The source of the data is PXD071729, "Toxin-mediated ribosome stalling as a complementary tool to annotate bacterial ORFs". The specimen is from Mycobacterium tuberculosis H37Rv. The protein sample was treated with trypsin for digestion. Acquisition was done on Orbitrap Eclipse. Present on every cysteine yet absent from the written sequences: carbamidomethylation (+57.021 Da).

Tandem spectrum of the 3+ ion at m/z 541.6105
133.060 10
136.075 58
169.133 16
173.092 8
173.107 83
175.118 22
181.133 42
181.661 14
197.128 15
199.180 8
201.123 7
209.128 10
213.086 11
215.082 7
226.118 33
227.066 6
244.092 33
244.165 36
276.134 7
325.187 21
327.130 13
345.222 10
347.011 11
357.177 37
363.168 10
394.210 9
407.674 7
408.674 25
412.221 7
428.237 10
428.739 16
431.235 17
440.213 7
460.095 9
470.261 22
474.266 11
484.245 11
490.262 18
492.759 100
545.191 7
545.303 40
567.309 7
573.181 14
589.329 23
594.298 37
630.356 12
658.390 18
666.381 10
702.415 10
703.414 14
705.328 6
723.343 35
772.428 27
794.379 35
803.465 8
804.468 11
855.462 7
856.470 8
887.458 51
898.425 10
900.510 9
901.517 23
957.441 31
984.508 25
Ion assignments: 175.118 y1; 431.235 y3; 594.298 y4; 723.343 y5; 794.379 y6; 957.441 y7; 244.092 b2; 357.177 b3; 470.261 b4; 567.309 b5; 666.381 b6; 705.328 y5-H2O; 227.066 b2-NH3; 136.075 Y immonium
Call: DQILPVYAEYQQR
Posterior probability: 99%
Could also be: none in contention
Modified residues: none; Calculated monoisotopic mass: 1621.8100 Da; Error: -0.2 ppm; Bond coverage: 10 of 12; Protein match: ESX-1 secretion-associated protein EspB (espB, P9WJD9); Neutral mass: 1621.810 Da
Likely interfering peptide: VPDNLAELGR (2+), giving 197.128 b2; 345.222 y3; 474.266 y4; 545.303 y5; 658.390 y6; 772.428 y7; 887.458 y8; 984.508 y9